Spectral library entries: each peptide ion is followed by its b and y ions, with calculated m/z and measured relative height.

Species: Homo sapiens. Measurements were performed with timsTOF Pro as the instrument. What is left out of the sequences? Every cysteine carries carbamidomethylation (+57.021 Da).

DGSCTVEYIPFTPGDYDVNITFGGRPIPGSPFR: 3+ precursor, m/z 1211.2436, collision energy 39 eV
420.1183 19 b4
521.1660 42 b5
620.2344 92 b6
660.3464 79 y6
694.8753 86 y13++
749.2770 39 b7
912.3404 32 b8
1025.4244 52 b9
1131.5687 83 y21++
1182.0925 100 y22++
1304.1532 82 y24++

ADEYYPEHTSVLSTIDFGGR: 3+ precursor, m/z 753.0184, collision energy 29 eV
289.1619 100 y3
316.1139 55 b3
383.1981 91 y7++
479.1772 41 b4
551.2573 72 y5
642.2406 39 b5
646.7751 24 b11++
664.3413 65 y6
703.3171 74 b12++
746.8332 75 b13++
765.3890 50 y7
797.3570 44 b14++
808.4073 71 y15++
852.4210 45 y8
853.8990 45 b15++
889.9390 69 y16++
965.5051 30 y9
971.4707 30 y17++
1093.5055 66 y19++

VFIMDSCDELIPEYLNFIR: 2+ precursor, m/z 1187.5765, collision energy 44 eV
247.1441 23 b2
288.2030 11 y2
360.2282 33 b3
435.2714 21 y3
491.2686 20 b4
549.3143 23 y4
606.2956 16 b5
662.3984 37 y5
693.3276 19 b6
825.4617 16 y6
853.3583 16 b7
954.5043 21 y7
968.3852 11 b8
1051.5571 100 y8
1097.4279 18 b9
1164.6411 12 y9
1210.5118 19 b10
1277.7252 10 y10
1323.5959 38 b11
1406.7678 18 y11

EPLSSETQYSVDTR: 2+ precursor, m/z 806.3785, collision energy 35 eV
391.1936 67 y3
427.2187 85 b4
490.2620 100 y4
514.2507 30 b5
577.2940 83 y5
740.3574 57 y6
744.3410 56 b7
868.4159 33 y7
872.3996 34 b8
969.4636 67 y8
1272.5702 20 y11

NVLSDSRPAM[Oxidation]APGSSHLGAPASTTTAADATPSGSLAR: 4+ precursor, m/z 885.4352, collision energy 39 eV
327.2027 47 b3
344.1928 73 y7++
359.2401 38 y3
394.7167 48 y8++
503.2936 17 y5
523.2673 47 y11++
544.2637 51 b10++
558.7858 48 y12++
579.7822 29 b11++
590.3256 53 y6
687.3784 36 y7
772.3948 18 b7
788.4261 46 y8
812.3808 60 b16++
859.4632 19 y9
868.9229 28 b17++
869.4476 22 b8
897.4336 10 b18++
932.9521 100 b19++
974.4902 31 y10
1016.9971 23 b21++
1045.5272 27 y11
1060.5131 27 b22++
1111.0370 35 b23++
1116.5643 12 y12
1158.5571 8 b11
1161.5608 25 b24++
1212.0846 23 b25++
1376.1538 36 b29++

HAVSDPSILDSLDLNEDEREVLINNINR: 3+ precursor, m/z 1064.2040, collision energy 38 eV
308.1717 49 b3
395.2037 48 b4
510.2307 60 b5
607.2834 34 b6
630.3318 15 y5
685.3810 94 y11++
807.4157 51 y13++
920.9792 77 y15++
978.4927 61 y16++
1192.6062 40 y20++
1341.1907 100 y23++
1442.2202 38 y25++

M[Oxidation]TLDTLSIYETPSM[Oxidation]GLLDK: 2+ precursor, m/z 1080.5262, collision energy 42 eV
249.0904 82 b2
362.1744 59 b3
375.2238 56 y3
477.2014 46 b4
545.3293 71 y5
578.2490 61 b5
691.3331 67 b6
692.3647 27 y6
778.3651 34 b7
876.4495 100 y8
891.4492 42 b8
977.4972 33 y9
1054.5126 39 b9
1106.5398 46 y10
1183.5552 71 b10
1269.6031 26 y11
1284.6028 32 b11
1469.7192 12 y13

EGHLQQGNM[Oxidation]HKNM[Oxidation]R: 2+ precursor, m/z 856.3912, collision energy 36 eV
436.1973 100 y3
437.2143 92 b4
701.3511 74 y5
750.3529 84 b7
848.3865 9 y6
864.3959 77 b8
962.4295 55 y7
1011.4313 63 b9
1276.5851 76 b11

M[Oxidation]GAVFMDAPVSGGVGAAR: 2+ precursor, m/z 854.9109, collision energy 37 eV
205.0641 88 b2
276.1013 59 b3
374.2146 78 y4
375.1697 100 b4
522.2381 70 b5
653.2786 82 b6
674.3580 61 y8
768.3055 78 b7
839.3427 86 b8
870.4792 45 y10
941.5163 35 y11
1035.4637 46 b10
1056.5432 42 y12
1187.5837 47 y13
1236.5388 19 b13
1334.6521 52 y14